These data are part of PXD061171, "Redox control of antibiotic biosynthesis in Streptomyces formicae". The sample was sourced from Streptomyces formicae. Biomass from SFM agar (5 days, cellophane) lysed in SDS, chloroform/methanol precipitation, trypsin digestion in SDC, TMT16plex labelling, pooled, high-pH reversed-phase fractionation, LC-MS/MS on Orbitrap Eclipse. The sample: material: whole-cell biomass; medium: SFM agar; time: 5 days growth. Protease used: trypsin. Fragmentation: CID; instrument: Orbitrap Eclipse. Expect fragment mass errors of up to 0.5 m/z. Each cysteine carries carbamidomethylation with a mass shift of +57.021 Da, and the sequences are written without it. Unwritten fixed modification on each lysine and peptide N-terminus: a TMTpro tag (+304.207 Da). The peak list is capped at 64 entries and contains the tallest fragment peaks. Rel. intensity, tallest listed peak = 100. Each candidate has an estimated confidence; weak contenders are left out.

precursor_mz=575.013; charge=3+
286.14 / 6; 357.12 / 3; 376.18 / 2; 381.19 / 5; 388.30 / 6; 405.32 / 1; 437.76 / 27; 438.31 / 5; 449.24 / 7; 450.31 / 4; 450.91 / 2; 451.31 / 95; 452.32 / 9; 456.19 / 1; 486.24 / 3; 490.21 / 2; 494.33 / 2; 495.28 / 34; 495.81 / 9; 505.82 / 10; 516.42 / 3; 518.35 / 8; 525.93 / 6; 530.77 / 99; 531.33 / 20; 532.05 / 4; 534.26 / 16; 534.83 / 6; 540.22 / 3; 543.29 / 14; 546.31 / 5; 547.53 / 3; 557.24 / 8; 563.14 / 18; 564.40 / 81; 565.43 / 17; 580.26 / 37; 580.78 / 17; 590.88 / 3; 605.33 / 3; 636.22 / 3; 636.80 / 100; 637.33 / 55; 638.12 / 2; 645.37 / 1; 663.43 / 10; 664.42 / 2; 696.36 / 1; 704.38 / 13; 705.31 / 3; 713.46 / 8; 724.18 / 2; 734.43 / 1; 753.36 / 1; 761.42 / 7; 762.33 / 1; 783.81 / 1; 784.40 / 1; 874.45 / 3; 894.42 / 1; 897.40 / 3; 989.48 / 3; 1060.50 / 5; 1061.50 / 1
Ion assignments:
- 451.31: y1
- 564.40: y2
- 663.43: y3
- 605.33: b4
- 704.38: b5
- 761.42: b6
- 381.19: b6²⁺
- 874.45: b7
- 437.76: b7²⁺
- 989.48: b8
- 495.28: b8²⁺
- 1060.50: b9
- 530.77: b9²⁺
- 580.26: b10²⁺
- 636.80: b11²⁺
- 486.24: b8-H2O²⁺
- 452.32: y1 iso1
- 565.43: y2 iso1
- 664.42: y3 iso1
- 705.31: b5 iso1
- 762.33: b6 iso1
- 1061.50: b9 iso1
Top candidate: GGADVGLDAVLK, 0.99
Mods: only the fixed ones; Theoretical neutral mass: 1722.0173 Da; Intensity explained: 67%; Bond coverage: 8 of 11; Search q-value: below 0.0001; Protein match: Putative iron-regulated membrane protein, Iron-uptake factor PiuB (KY5_7653, A0A291QLU1); Protein positions: 319-330; Organism: Streptomyces formicae; Measured neutral mass: 1722.017 Da; Residues whose order the peaks leave open: G1-D4